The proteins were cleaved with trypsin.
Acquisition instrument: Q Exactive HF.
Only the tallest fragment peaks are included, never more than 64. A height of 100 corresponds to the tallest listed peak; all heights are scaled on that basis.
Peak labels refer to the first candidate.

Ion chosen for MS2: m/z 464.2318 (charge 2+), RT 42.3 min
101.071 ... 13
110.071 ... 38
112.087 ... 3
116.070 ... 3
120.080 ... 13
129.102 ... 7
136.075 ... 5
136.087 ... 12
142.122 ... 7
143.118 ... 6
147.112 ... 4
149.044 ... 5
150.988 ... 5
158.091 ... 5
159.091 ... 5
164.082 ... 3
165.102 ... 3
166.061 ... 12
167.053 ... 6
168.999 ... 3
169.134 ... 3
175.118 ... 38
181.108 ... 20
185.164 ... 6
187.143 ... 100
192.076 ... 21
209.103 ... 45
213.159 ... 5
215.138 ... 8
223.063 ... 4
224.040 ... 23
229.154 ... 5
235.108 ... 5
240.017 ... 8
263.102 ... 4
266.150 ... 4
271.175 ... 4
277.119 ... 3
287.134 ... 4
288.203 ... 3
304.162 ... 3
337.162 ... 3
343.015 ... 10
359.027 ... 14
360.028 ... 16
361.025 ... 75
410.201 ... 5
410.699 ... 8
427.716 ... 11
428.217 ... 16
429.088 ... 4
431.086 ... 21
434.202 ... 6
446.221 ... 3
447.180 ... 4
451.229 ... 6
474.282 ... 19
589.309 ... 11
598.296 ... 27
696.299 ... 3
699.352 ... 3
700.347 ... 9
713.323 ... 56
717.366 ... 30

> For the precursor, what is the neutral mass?
(m/z − 1.00728) × 2 = 926.449 Da.

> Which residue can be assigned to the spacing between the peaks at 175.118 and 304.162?
With a residue mass of 129.043, glutamate (E) matches the gap of 129.044.

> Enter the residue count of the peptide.
Length: 7 residues.

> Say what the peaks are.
{"Imm-R-NH3": 112.087, "Imm-F": 120.080, "y1-NH3": 158.091, "y1": 175.118, "a2": 187.143, "b2": 215.138, "y2-NH3": 287.134, "y2": 304.162, "y3-NH3": 434.202, "y3": 451.229, "y4": 598.296, "y5-NH3": 696.299, "y5": 713.323}

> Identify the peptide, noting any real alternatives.
TIDFFER (prob. 99%)

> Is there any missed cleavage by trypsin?
No site was missed.

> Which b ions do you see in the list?
b2.